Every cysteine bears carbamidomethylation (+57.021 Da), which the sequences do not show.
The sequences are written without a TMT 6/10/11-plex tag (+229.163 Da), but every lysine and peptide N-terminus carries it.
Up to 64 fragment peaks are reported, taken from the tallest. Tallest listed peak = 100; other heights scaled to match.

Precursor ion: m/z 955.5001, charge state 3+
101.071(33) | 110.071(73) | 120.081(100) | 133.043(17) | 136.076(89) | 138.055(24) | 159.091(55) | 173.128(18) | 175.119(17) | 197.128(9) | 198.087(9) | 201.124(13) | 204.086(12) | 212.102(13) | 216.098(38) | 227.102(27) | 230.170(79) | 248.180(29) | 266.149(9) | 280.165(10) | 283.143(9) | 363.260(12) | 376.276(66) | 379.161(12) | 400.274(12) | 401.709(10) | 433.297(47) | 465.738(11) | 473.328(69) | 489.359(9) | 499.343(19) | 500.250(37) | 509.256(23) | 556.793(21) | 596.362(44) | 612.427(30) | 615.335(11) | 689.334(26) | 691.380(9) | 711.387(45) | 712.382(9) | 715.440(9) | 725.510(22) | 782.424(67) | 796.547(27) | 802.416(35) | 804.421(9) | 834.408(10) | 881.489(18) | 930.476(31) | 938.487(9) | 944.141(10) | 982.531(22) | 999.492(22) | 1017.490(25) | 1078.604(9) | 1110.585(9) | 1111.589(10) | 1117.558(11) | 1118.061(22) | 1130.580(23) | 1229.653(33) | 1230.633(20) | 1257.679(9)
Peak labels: y1 +K (376.276) | y2 +G (433.297) | y3 +Y (596.362) | y4 +D (711.387) | y5 +A (782.424) | y6 +V (881.489) | y7 +T (982.531) | y8 +Q (1110.585) | y9 +F (1257.679) | b4 (689.334) | b5 +L (802.416) | b6 +Q (930.476) | b7 +S (1017.490) | b8 +L (1130.580) | b9 +V (1229.653) | b7-H2O (999.492) | int SL-CO (173.128) | int QS-H2O (198.087) | int SL (201.124) | int QS (216.098) | int SQY (379.161) | imm Q (101.071) | imm F (120.081) | imm Y (136.076) | intact tag (230.170) | y8 iso1 (1111.589)
Leading candidate: EESNLQSLVSQYFQTVADYGK
Match probability: 0.99
Precursor mass error: +4.9 ppm | Bonds covered: 15 of 20 | Protein: Apolipoprotein A-II (APOA2, P81644) | Species: Bos taurus | Neutral mass: 2863.478 Da | Termini: one end was not made by the enzyme

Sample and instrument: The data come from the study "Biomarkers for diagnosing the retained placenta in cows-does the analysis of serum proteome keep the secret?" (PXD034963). The sample material stems from Bos taurus. Sample conditions: material: serum; time: 12-24 h after calving; mixed groups: retained placenta and physiologic puerperium samples plus pooled internal standard. Digestion was done with trypsin. The mass spectrometer was Q Exactive.